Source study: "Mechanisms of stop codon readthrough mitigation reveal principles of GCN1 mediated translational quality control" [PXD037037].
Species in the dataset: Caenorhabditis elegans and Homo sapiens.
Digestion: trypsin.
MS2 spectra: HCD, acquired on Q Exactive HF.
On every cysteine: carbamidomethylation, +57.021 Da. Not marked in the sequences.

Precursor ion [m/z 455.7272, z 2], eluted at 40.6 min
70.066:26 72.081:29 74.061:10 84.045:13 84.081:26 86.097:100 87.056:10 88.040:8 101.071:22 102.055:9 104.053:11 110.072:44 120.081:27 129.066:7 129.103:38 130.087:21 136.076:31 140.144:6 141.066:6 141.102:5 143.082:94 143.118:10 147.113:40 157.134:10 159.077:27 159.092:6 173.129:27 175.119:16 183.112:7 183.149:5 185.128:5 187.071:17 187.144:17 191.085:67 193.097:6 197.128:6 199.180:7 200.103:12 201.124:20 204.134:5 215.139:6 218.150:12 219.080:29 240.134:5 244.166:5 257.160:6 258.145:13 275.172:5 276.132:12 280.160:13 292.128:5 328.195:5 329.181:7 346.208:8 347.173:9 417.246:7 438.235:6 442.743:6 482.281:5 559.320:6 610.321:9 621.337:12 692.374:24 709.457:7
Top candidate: SMAGFAQAK, probability 0.99
PTMs: none
Elemental formula: C39H63N11O12S
Monoisotopic mass: 909.4378 Da
Precursor error: +2.2 ppm
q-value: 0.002
Measured neutral mass: 909.440 Da
Order not shown by the fragments: S1-M2, G4-F5
Annotated peaks: a2 at 191.085, y1 at 147.113, y1-18 at 129.103, b2 at 219.080, imm. F at 120.081, imm. K-17 at 84.081, y7 at 692.374, imm. Q at 101.071, y1-17 at 130.087, y2-17 at 201.124, imm. Q-17 at 84.045, y6 at 621.337, internal AGF at 276.132, y2 at 218.150, imm. M at 104.053, internal FAQ at 347.173, y3 at 346.208, y4 at 417.246, y3-17 at 329.181